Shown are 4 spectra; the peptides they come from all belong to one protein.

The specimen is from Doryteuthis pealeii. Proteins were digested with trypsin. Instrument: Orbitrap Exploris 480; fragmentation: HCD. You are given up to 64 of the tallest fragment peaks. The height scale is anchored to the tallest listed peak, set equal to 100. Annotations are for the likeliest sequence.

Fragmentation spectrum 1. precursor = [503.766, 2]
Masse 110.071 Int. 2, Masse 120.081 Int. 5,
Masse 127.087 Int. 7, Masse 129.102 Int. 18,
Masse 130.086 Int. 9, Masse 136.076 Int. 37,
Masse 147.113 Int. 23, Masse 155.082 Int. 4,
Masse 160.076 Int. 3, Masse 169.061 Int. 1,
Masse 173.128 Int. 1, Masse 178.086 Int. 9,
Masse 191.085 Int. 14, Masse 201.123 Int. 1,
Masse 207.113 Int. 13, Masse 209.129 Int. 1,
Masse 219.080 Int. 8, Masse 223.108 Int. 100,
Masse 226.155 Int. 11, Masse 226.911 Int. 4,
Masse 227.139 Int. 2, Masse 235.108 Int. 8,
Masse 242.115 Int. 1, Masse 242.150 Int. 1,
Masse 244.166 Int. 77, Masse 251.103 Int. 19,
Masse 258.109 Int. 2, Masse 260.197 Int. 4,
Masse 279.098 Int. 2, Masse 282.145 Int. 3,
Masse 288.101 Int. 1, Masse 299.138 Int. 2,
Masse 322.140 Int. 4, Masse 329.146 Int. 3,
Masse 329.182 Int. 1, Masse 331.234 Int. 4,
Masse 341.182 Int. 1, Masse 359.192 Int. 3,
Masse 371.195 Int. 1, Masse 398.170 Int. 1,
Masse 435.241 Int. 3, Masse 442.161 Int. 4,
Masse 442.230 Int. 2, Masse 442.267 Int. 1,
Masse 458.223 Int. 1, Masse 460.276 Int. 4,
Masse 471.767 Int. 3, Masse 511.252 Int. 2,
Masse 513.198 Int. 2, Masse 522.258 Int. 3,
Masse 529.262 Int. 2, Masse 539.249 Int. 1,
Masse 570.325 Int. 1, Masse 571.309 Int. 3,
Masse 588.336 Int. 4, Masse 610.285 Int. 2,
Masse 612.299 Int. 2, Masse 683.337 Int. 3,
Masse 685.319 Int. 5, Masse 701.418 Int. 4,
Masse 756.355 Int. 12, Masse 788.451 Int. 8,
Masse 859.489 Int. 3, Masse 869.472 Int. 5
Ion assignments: 129.102 = y1-H2O, 130.086 = y1-NH3, 147.113 = y1, 155.082 = b2-CH4SO, 191.085 = a2, 219.080 = b2, 242.115 = b3-CH4SO, 260.197 = y2, 288.101 = b3-H2O, 331.234 = y3, 442.267 = y4-H2O, 460.276 = y4, 471.767 = prec-CH4SO²⁺, 570.325 = y5-H2O, 571.309 = y5-NH3, 588.336 = y5, 612.299 = b6-CH4SO, 683.337 = b7-CH4SO, 701.418 = y6, 788.451 = y7, 859.489 = y8
Peptide matches:
#1 M[+15.9949]ASLQEAIK	almost certain

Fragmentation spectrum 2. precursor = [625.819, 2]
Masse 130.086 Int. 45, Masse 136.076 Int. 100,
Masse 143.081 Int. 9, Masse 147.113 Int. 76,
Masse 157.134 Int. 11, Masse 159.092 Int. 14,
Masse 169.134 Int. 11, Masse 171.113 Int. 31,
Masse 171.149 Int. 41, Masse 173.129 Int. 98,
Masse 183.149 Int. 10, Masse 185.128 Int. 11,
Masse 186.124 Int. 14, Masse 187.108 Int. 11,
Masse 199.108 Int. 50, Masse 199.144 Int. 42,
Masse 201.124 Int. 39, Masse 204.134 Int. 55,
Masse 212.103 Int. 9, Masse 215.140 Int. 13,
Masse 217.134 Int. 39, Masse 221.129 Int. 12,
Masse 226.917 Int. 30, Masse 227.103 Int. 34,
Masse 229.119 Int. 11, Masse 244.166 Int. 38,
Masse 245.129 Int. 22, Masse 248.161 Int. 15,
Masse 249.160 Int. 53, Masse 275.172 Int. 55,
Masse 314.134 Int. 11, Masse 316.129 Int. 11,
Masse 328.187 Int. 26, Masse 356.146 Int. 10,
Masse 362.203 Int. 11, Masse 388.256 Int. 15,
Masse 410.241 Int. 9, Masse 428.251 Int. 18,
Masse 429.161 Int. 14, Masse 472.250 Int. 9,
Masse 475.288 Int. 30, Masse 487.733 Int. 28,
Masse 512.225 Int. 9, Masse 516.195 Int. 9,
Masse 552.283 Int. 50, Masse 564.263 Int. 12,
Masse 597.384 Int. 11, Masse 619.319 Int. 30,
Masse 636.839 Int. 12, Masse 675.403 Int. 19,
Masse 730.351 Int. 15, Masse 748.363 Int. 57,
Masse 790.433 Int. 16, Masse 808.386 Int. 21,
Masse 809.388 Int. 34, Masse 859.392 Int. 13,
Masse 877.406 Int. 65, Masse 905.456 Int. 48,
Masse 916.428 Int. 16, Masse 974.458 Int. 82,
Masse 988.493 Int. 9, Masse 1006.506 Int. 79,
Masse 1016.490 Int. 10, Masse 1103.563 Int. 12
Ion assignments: 130.086 = y1-NH3, 147.113 = y1, 186.124 = y2-H2O, 187.108 = y2-NH3, 204.134 = y2, 217.134 = a2, 245.129 = b2, 275.172 = y3, 314.134 = PTD internal, 388.256 = y4, 429.161 = PTDD internal, 475.288 = y5, 516.195 = PTDDS internal, 552.283 = y11²⁺, 675.403 = y7, 790.433 = y8, 905.456 = y9, 988.493 = y10-H2O, 1006.506 = y10, 1103.563 = y11
Peptide matches:
#1 FPTDDSISIAGK	almost certain

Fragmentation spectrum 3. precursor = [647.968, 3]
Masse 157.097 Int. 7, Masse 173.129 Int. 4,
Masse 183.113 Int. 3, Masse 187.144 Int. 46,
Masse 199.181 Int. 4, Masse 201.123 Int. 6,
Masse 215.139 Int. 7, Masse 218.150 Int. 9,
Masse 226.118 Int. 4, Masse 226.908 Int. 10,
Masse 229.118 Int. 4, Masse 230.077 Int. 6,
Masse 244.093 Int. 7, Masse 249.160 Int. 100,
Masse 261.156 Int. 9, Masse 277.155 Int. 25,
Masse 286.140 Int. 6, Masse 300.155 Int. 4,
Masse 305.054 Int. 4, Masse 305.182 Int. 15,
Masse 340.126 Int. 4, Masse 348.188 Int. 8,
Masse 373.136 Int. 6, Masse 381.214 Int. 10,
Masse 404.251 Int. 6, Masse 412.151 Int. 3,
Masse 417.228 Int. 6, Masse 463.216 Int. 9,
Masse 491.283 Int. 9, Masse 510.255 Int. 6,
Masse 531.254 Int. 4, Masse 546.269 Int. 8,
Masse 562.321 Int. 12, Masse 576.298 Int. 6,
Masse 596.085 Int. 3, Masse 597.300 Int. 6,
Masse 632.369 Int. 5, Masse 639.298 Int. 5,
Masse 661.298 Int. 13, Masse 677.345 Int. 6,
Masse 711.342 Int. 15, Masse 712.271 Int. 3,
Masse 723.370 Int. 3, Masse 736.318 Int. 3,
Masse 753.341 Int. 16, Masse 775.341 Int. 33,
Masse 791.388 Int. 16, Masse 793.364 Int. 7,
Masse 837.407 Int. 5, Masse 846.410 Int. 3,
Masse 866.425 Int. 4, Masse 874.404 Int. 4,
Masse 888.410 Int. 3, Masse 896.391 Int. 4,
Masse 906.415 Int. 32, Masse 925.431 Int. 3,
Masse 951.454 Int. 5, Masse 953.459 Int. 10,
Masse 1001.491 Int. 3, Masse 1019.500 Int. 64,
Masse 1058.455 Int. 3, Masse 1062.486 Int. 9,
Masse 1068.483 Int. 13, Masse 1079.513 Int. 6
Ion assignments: 201.123 = y2-NH3, 218.150 = y2, 373.136 = NEE internal, 381.214 = y3, 417.228 = b3, 510.255 = y4, 546.269 = b4, 597.300 = b5-CH4SO, 639.298 = y5, 661.298 = b5, 711.342 = b6-CH4SO, 736.318 = y6-NH3, 753.341 = y6, 775.341 = b6, 846.410 = a7, 866.425 = y7, 874.404 = b7, 925.431 = b8-CH4SO, 953.459 = y8, 1058.455 = b9-H2O, 1068.483 = y9
Peptide matches:
#1 RM[+15.9949]LEDNVDSLNEEYAK	almost certain

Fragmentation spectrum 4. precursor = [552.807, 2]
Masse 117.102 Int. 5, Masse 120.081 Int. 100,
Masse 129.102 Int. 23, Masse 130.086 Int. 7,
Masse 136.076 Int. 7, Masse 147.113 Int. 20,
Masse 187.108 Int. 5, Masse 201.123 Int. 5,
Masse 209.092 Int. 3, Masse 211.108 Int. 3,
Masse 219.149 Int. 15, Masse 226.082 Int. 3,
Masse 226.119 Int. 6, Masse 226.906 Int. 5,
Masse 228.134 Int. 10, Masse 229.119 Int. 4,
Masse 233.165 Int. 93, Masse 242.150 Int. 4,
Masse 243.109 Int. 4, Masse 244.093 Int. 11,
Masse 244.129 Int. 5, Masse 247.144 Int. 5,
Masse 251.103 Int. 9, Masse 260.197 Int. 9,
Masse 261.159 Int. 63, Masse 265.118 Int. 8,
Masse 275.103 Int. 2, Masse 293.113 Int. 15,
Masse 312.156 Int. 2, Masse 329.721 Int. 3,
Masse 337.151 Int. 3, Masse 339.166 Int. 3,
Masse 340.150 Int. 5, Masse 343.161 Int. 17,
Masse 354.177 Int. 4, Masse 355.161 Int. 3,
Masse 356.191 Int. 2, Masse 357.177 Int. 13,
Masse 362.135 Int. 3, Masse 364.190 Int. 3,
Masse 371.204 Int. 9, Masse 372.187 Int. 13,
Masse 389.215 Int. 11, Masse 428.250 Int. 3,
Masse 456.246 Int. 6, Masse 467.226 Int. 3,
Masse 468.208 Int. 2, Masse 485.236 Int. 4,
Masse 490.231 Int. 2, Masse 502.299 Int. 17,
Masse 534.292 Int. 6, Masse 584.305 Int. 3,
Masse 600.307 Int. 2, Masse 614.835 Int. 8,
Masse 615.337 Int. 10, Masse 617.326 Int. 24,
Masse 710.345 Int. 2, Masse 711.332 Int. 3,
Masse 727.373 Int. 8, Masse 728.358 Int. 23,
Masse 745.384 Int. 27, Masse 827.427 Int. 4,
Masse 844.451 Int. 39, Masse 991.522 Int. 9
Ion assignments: 120.081 = F immonium, 129.102 = y1-H2O, 130.086 = y1-NH3, 147.113 = y1, 201.123 = DL-CO internal, 219.149 = FV-CO internal, 228.134 = VQ internal, 229.119 = DL internal, 233.165 = a2, 242.150 = LQ internal, 243.109 = QN internal, 244.093 = QD internal, 244.129 = y2-NH3, 247.144 = FV internal, 261.159 = b2, 343.161 = VQD internal, 356.191 = LQN internal, 357.177 = QDL internal, 364.190 = y6-H2O²⁺, 371.204 = y3-H2O, 372.187 = y3-NH3, 389.215 = y3, 456.246 = VQDL internal, 485.236 = QDLQ internal, 490.231 = FVQD internal, 502.299 = y4, 617.326 = y5, 727.373 = y6-H2O, 728.358 = y6-NH3, 745.384 = y6, 827.427 = b7-NH3, 844.451 = b7, 991.522 = y8
Peptide matches:
#1 LFVQDLQNK	almost certain

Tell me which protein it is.
Kinesin heavy chain (P21613).

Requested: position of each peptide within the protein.
FPTDDSISIAGK (33-44), MASLQEAIK (640-648), RMLEDNVDSLNEEYAK (655-670), LFVQDLQNK (800-808).

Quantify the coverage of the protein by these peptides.
Sequence coverage: 46/967 residues, 5%.